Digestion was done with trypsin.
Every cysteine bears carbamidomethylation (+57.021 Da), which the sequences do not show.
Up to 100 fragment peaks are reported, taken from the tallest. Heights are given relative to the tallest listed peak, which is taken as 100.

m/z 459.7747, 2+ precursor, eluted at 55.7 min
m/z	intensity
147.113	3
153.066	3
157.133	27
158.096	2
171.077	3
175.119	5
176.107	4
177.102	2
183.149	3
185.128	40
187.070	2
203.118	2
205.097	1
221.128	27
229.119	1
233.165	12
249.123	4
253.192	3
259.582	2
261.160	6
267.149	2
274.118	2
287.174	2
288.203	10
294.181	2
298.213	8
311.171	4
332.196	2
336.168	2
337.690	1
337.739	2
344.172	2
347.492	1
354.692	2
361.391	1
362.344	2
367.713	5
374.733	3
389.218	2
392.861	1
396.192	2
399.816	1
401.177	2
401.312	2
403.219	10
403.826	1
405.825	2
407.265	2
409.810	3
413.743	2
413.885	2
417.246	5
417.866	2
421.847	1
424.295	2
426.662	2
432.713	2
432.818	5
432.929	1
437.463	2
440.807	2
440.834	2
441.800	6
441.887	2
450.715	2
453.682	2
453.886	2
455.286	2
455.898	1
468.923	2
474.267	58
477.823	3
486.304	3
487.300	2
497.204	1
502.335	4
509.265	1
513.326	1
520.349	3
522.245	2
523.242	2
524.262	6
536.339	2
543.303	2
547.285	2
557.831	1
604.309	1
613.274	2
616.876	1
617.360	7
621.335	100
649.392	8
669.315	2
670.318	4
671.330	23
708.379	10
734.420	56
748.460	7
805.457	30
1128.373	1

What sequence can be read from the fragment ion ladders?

The precursor has m/z 459.7747 and charge 2+, which gives a neutral mass of 917.535 Da.

y ladder as read from the C-terminus, with water plus a proton (19.018) as the base:
y1 175.119: +156.101 = R
y2 288.203: +113.084 = L/I
y3 417.246: +129.043 = E
y4 474.267: +57.021 = G
y5 621.335: +147.068 = F
y6 734.420: +113.085 = L/I
y7 805.457: +71.037 = A
Final y -> MH+: 113.09 = L/I

From the N-terminus, the b series, with one proton (1.007) as its origin:
b2 185.128: +184.121 = a gap that fits A + L/I (order open)
b3 298.213: +113.085 = L/I

Peptide: LAIFGELR | calculated mass: 917.533 Da. Note that the steps do not separate L from I.

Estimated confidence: firm, 99%
Ion assignments: a2 157.13, y1 175.12, internal-FG-28 177.10, b2 185.13, internal-GE 187.07, internal-FG 205.10, internal-IF-28 233.17, internal-IF 261.16, y2 288.20, b3 298.21, y5(2+) 311.17, internal-AIF 332.20, y6(2+) 367.71, internal-AIFG 389.22, y3 417.25, y4 474.27, y5-17 604.31, y5 621.34, y6 734.42, y7 805.46